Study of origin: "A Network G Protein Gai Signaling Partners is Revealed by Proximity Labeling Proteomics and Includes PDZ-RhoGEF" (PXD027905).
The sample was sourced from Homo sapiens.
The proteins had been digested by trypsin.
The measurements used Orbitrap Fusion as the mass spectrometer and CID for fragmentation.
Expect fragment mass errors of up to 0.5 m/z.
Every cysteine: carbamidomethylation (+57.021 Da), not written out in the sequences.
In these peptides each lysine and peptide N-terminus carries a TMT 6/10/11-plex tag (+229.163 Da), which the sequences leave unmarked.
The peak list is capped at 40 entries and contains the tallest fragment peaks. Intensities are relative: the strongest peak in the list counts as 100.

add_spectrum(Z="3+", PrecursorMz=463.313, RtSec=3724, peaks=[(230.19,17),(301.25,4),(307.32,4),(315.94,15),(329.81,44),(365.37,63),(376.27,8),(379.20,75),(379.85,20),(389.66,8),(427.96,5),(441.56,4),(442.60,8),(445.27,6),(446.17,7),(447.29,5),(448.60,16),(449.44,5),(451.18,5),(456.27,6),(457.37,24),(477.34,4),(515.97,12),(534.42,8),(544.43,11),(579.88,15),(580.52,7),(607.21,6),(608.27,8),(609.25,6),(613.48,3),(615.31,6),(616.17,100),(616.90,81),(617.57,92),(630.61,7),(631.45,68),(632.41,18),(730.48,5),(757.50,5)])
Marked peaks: 376.27: y1 +K; 534.42: y3 +AS; 631.45: y4 +P; 730.48: y5 +V; 544.43: y6++ +K; 301.25: b1 +A; 329.81: b2++ +K; 757.50: b3 +V; 379.20: b3++; 427.96: b4++ +P; 445.27: y2-H2O; 630.61: a2; 457.37: prec-H2O+++; 632.41: y4 isotope
First choice: AKVPASK - 95%
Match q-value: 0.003 | Source protein: RNA exonuclease 4 (REXO4, Q9GZR2) | Location: 4-10 | Order not fixed by the main ion series: A5-S6